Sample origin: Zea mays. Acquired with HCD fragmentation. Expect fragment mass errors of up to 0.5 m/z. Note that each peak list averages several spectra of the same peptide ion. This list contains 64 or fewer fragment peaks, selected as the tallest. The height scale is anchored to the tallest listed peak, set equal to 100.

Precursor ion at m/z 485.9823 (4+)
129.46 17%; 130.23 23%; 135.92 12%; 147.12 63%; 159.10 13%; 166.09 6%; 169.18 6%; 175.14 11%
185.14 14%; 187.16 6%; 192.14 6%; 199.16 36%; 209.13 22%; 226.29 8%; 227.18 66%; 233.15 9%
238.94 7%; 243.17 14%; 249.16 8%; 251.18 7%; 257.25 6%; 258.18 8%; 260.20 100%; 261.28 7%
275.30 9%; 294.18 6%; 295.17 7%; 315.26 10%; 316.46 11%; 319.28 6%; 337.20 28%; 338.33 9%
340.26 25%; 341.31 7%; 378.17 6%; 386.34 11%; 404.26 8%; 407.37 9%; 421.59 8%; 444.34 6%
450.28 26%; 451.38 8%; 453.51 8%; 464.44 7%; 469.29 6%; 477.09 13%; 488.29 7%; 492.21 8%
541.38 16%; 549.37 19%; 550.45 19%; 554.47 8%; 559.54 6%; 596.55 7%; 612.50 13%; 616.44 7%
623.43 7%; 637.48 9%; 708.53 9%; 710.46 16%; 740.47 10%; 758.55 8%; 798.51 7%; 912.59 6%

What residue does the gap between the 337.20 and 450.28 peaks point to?
Observed difference: 113.08. Matching residue: leucine or isoleucine (L/I). Residue mass: 113.08.

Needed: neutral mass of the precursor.
With 1.00728 as the proton mass, (m/z − 1.00728) × 4 = 1939.900 Da.

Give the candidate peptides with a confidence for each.
AHQLVM[Oxidation]EGFNWAHEQK - 0.98

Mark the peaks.
147.12 -> y1; 404.26 -> y3; 541.38 -> y4; 798.51 -> y6; 912.59 -> y7; 623.43 -> y10^2; 209.13 -> b2; 337.20 -> b3; 169.18 -> b3^2; 450.28 -> b4; 549.37 -> b5; 257.25 -> y2-H2O; 258.18 -> y2-NH3; 319.28 -> b3-H2O; 275.30 -> b5^2 or y2; 159.10 -> imm W; 451.38 -> b4 iso1